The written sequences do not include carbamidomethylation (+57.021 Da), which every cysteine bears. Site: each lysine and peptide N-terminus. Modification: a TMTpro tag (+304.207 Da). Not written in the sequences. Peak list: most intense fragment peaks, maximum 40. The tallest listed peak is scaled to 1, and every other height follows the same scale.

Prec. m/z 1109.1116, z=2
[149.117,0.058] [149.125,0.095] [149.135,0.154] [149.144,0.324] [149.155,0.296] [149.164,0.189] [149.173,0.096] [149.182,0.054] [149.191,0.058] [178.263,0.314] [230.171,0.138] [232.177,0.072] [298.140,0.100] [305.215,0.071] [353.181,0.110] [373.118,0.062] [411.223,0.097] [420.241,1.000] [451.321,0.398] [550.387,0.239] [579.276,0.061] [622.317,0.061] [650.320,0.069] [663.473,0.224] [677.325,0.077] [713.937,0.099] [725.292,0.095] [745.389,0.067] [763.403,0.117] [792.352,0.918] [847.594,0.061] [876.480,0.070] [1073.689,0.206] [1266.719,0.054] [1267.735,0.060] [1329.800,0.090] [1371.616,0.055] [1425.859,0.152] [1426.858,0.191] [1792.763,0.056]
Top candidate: DPCDPPGTPEAIIVK, 0.99
PTMs: only the fixed ones
Formula: C86[13C]14H163N19[15N]4O30S
Calculated monoisotopic mass: 2216.2008 Da
Cleavages seen: 8 of 14
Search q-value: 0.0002
Protein: Titin (Ttn, A2ASS6)
Protein positions: 25308-25322
Taxon: Mus musculus
Observed mass: 2216.209 Da
Residues whose order the peaks leave open: P2-C3, P5-T8, P9-E10, A11-I12
Marked peaks: {"internal PEA": 298.140, "cleaved tag": 305.215, "internal PPGT": 353.181, "internal PCD": 373.118, "internal PEAI": 411.223, "b1": 420.241, "y1": 451.321, "y2": 550.387, "internal PPGTPE": 579.276, "y3": 663.473, "b3": 677.325, "b4": 792.352, "y5": 847.594, "y7": 1073.689, "y11": 1425.859, "y11 M+1": 1426.858}

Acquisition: Organism: Mus musculus. Recorded for this sample: material: heart. Protein digestion was performed with trypsin. Instrument: Orbitrap Fusion Lumos (fragmentation by HCD).